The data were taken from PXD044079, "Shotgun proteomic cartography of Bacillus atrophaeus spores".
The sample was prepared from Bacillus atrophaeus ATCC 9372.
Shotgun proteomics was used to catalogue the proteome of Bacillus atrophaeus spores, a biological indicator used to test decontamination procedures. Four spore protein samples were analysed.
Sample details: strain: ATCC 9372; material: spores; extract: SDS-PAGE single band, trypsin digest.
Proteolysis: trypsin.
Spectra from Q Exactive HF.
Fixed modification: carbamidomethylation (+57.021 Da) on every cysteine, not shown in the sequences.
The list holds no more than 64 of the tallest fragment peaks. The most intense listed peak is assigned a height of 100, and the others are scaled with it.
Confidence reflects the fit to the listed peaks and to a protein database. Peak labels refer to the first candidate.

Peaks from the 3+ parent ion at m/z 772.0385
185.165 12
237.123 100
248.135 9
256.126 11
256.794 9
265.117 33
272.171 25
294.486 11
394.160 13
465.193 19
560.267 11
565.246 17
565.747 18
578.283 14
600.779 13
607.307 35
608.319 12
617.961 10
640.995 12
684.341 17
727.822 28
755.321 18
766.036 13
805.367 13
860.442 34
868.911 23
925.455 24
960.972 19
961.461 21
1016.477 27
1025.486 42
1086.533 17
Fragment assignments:
237.123 a2
265.117 b2
394.160 b3
465.193 b4
560.267 b5-H2O
565.246 b10^2
565.747 b10^2 13C
578.283 b5
607.307 y5
727.822 b13^2
755.321 y14^2
766.036 p-H2O^3
860.442 y8
868.911 y16^2
925.455 y17^2
960.972 y18^2
1016.477 y19-H2O^2
1025.486 y19^2
1086.533 y10
Ranked matches:
  TYEAIVKGDNVPEPGVPESFK with a potassium ion in place of a proton (+37.956 Da); the site is not settled - low
Measured neutral mass: 2313.094 Da